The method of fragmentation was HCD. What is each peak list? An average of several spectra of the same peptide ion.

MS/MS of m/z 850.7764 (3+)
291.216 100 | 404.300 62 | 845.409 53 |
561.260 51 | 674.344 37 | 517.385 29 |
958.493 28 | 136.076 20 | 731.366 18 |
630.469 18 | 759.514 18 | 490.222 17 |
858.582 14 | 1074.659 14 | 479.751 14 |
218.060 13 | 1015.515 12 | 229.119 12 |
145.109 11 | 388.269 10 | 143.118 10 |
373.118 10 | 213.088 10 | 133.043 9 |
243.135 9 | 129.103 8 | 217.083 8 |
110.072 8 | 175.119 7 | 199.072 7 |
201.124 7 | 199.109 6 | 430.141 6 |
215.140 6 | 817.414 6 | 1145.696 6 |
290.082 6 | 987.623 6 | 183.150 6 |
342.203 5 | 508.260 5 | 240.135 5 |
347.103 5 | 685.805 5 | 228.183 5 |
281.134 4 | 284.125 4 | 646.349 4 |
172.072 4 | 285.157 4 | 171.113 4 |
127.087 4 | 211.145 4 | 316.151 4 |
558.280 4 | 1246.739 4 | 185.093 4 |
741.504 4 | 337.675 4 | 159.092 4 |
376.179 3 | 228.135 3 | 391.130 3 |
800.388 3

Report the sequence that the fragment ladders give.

The 3+ precursor at m/z 850.7764 corresponds to a neutral mass of 2549.307 Da.

y series | from C-terminus | start H2O + H+ (19.018):
y1 291.216: +272.198 = K(+144.10)
y2 404.300: +113.084 = L/I
y3 517.385: +113.085 = L/I
y4 630.469: +113.084 = L/I
y5 759.514: +129.045 = E
y6 858.582: +99.068 = V
y7 987.623: +129.041 = E
y8 1074.659: +87.036 = S
y9 1145.696: +71.037 = A
y10 1246.739: +101.043 = T
Delta (MH+ - last y): 1303.58 = a gap that this step does not resolve

b-ion series, N-terminus onward, starting at 1.007 (a proton):
b2 376.179: +375.172 = a gap consistent with C + Q, after taking off the terminal +144.10
b3 490.222: +114.043 = N
b4 561.260: +71.038 = A
b5 674.344: +113.084 = L/I
b6 731.366: +57.022 = G
b7 845.409: +114.043 = N
b8 958.493: +113.084 = L/I
b9 1015.515: +57.022 = G

The complement of y 1246.739 lies 289.07 from b 1015.515: a gap that this step does not resolve

From these steps alone: (375.172 Da)NALGNLG(289.07 Da)TASEVELLLK(itraq4). L stands for leucine or isoleucine, which have the same mass.

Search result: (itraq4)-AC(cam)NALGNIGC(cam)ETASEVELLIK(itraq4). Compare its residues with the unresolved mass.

(itraq4)-AC(cam) accounts for the 375.172 gap (calc. 375.170).
C(cam)E accounts for the 289.07 gap (calc. 289.073).
The peptide's calculated mass is 2549.307 Da.

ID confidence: firm
Explained peaks:
- imm C(cam), 133.043
- int LG-CO, 143.118
- whole tag, 145.109
- int LG, 171.113
- int GN, 172.072
- int SE-H2O, 199.072
- int EV-CO, 201.124
- int EL-CO, 215.140
- int SE, 217.083
- int GC(cam), 218.060
- int NI, 228.135
- int EV, 229.119
- int EL, 243.135
- int LGN, 285.157
- int C(cam)E, 290.082
- y(1)+, 291.216
- int SEV, 316.151
- int VEL, 342.203
- int GC(cam)E, 347.103
- int C(cam)ET-H2O, 373.118
- b(2)+, 376.179
- int C(cam)ET, 391.130
- y(2)+, 404.300
- b(3)+, 490.222
- y(3)+, 517.385
- b(4)+, 561.260
- y(4)+, 630.469
- a(5)+, 646.349
- b(5)+, 674.344
- b(6)+, 731.366
- y(5)-H2O+, 741.504
- y(5)+, 759.514
- a(7)+, 817.414
- b(7)+, 845.409
- y(6)+, 858.582
- b(8)+, 958.493
- y(7)+, 987.623
- b(9)+, 1015.515
- y(8)+, 1074.659
- y(9)+, 1145.696
- y(10)+, 1246.739